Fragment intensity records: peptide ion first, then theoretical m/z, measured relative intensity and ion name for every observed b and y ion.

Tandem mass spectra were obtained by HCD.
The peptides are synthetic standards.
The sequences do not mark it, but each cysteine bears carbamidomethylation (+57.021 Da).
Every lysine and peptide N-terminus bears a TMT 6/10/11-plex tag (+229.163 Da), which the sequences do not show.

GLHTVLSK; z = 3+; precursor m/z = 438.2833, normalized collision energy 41
[269.171:0.480] (b3++),
[287.192:0.310] (b1+),
[319.695:0.220] (b4++),
[376.276:0.210] (y1+),
[400.276:1.000] (b2+),
[463.308:0.530] (y2+),
[537.335:0.220] (b3+),
[576.392:0.380] (y3+),
[638.382:0.040] (b4+),
[675.460:0.080] (y4+),
[776.508:0.020] (y5+)

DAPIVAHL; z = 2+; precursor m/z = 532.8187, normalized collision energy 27
[269.161:0.540] (y2+),
[340.198:0.180] (y3+),
[345.197:0.040] (b1+),
[416.234:0.070] (b2+),
[439.266:0.060] (y4+),
[467.271:0.560] (b7++),
[513.287:0.020] (b3+),
[626.371:0.210] (b4+),
[720.440:0.020] (y7+),
[725.440:0.370] (b5+),
[796.477:1.000] (b6+)

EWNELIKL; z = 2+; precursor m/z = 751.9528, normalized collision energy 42
[359.213:1.000] (b1+),
[489.360:0.700] (y2+),
[545.292:0.230] (b2+),
[602.444:0.410] (y3+),
[659.335:0.320] (b3+),
[686.405:0.150] (b7++),
[715.528:0.200] (y4+),
[788.378:1.000] (b4+),
[844.570:0.070] (y5+),
[901.462:0.640] (b5+),
[958.613:0.090] (y6+),
[1014.546:0.280] (b6+),
[1144.693:0.100] (y7+)

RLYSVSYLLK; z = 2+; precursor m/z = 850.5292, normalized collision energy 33
[376.276:1.000] (y1+),
[386.271:0.320] (b1+),
[489.360:0.290] (y2+),
[549.811:0.060] (b7++),
[602.444:0.140] (y3+),
[606.353:0.090] (b8++),
[662.419:0.080] (b3+),
[749.451:0.070] (b4+),
[765.507:0.150] (y4+),
[852.539:0.160] (y5+),
[1038.640:0.070] (y7+),
[1098.615:0.110] (b7+),
[1201.703:0.080] (y8+),
[1211.699:0.120] (b8+),
[1314.787:0.130] (y9+),
[1324.783:0.150] (b9+)

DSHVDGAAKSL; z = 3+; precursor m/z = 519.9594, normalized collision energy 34
[110.071:0.090] (imm. H),
[132.102:0.010] (y1+),
[219.134:0.040] (y2+),
[285.148:1.000] (b3++),
[334.682:0.200] (b4++),
[345.197:0.120] (b1+),
[392.195:0.730] (b5++),
[420.706:0.580] (b6++),
[432.229:0.150] (b2+),
[456.225:0.270] (b7++),
[491.743:0.070] (b8++),
[569.288:0.530] (b3+),
[576.392:0.170] (y3+),
[607.341:0.010] (y10++),
[647.429:0.180] (y4+),
[668.357:0.020] (b4+),
[718.466:0.050] (y5+),
[775.488:0.160] (y6+),
[783.383:0.020] (b5+),
[890.514:0.220] (y7+),
[989.583:0.020] (y8+)